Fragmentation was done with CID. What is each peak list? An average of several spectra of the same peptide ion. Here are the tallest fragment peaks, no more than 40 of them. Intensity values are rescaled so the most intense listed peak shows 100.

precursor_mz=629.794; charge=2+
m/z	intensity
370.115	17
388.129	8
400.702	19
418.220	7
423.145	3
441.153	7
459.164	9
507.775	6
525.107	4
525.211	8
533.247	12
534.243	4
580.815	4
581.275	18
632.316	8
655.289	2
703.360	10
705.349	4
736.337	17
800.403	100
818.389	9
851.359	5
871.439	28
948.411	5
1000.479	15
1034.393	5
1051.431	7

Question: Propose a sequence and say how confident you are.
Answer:
1. EEEAPAVDAAEK 99%

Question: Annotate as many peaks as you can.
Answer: b3-H2O (370.115); b3 (388.129); y8++ (400.702); y4 (418.220); b4-H2O (441.153); b4 (459.164); y5 (533.247); y5 iso1 (534.243); y6 (632.316); y8 (800.403); y9 (871.439); y10 (1000.479)

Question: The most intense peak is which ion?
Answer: m/z 800.403: y8, the last 8 residues (PAVDAAEK), charge 1+.

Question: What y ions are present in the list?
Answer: y4, y5, y6, y8, y9 and y10.